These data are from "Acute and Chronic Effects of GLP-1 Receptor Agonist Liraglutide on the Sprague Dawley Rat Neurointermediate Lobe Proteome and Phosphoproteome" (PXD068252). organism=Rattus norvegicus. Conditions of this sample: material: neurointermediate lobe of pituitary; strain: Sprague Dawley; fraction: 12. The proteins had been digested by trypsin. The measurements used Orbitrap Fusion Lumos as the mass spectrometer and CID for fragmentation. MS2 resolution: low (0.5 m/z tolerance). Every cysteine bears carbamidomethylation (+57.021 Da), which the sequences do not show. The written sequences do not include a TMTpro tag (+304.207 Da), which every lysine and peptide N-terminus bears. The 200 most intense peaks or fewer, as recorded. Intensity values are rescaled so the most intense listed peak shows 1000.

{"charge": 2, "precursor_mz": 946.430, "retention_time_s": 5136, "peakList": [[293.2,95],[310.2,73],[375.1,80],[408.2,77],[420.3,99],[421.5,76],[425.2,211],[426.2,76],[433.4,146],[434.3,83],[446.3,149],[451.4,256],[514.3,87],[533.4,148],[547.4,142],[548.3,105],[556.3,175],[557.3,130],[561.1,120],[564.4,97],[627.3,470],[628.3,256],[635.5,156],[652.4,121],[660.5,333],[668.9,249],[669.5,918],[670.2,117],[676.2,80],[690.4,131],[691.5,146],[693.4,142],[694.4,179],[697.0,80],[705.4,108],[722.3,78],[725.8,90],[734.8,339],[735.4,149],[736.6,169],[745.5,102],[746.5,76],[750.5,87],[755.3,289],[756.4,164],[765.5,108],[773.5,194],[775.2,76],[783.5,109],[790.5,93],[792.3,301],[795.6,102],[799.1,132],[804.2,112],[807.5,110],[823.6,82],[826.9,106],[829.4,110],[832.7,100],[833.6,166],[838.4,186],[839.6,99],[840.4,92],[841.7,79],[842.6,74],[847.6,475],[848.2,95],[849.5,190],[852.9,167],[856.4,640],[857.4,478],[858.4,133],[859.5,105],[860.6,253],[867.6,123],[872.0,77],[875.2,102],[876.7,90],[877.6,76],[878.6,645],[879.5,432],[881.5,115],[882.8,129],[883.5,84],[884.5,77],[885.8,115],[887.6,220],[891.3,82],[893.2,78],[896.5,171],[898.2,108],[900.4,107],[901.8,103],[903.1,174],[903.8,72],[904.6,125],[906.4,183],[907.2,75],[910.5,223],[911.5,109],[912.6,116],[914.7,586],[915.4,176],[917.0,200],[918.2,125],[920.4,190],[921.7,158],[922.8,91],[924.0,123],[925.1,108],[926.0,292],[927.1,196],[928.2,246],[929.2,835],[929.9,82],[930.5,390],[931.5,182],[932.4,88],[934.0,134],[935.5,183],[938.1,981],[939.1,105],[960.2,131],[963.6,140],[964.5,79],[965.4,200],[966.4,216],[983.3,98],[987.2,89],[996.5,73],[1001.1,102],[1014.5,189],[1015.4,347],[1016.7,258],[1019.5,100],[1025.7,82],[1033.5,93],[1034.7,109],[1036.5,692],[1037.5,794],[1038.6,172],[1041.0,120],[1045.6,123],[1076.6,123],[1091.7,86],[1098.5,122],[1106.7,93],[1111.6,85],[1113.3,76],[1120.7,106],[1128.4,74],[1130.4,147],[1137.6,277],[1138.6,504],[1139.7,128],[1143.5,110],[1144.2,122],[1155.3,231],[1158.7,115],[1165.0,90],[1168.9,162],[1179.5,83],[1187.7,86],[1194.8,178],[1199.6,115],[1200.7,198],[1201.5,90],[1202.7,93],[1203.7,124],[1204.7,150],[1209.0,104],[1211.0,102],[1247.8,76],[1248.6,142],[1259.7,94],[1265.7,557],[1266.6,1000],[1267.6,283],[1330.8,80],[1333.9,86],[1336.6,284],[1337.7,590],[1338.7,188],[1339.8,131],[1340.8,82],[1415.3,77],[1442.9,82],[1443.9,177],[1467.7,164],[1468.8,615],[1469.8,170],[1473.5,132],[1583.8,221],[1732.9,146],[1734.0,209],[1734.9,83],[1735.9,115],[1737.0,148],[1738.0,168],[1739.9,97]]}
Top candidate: DLCGQSATQAMDQY
Estimated probability: 0.99
PTMs: only the fixed ones | Chemical formula: C71[13C]7H123N19[15N]2O29S2 | Theoretical neutral mass: 1890.8413 Da | Measured neutral mass: 1890.845 Da | Order taken from the database: Q13-Y14
Fragment assignments: b7 1036.5, b5 878.6, y7 856.4, b9 1265.7, y5 627.3, b5+i 879.5, y6 755.3, b10 1336.6, b8 1137.6, y5+i 628.3, y3 425.2, b6 965.4, y9 1014.5, y4 556.3, b11 1467.7, y6+i 756.4, b2 533.4, b3 693.4, b9-NH3 1248.6, y11 1199.6, b7-NH3 1019.5, b1 420.3, b4 750.5, a4 722.3, y3-NH3 408.2, y3+i 426.2, b9-H2O 1247.8, y9-H2O 996.5, y2 310.2